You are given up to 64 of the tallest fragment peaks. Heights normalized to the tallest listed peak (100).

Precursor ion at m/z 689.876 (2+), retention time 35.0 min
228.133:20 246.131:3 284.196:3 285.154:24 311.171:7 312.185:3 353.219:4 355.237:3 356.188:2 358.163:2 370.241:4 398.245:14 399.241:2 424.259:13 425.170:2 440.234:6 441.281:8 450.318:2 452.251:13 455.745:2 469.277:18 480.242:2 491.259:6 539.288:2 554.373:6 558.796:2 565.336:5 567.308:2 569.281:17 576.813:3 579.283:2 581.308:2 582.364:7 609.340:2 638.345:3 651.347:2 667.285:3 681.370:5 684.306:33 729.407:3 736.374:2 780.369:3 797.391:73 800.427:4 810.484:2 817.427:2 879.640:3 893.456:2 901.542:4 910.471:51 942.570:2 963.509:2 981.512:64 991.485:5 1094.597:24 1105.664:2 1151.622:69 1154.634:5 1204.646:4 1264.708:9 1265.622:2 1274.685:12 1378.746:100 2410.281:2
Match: NLGLAIIDEQHR
Estimated confidence: 0.99
Elemental formula: C59H99N19O19; Monoisotopic mass: 1377.7365 Da; Share of listed intensity explained: 84%; Protein: ATP-dependent DNA helicase RecG (SAMN05444388_11047, A0A1M5SLI4)
Labelled peaks: 1378.746 [precursor], 797.391 [y6], 1151.622 [y10], 981.512 [y8], 910.471 [y7], 684.306 [y5], 1094.597 [y9], 285.154 [b3], 228.133 [b2], 469.277 [b5], 569.281 [y4], 398.245 [b4], 452.251 [b5-NH3], 1264.708 [y11], 441.281 [a5], 582.364 [b6], 440.234 [y3], 491.259 [y8²⁺], 681.370 [precursor-NH3²⁺], 565.336 [b6-NH3], 1204.646 [b11], 355.237 [internal-LGLA], 780.369 [y6-NH3], 667.285 [y5-NH3], 284.196 [internal-LGL], 567.308 [y10-H2O²⁺], 358.163 [internal-IDE], 810.484 [b8], 893.456 [y7-NH3], 963.509 [y8-H2O], 455.745 [y7²⁺], 539.288 [y9-NH3²⁺]

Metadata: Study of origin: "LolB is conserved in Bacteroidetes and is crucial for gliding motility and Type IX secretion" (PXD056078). organism=Flavobacterium johnsoniae. Proteins were subjected to digestion with trypsin. Run on timsTOF Pro.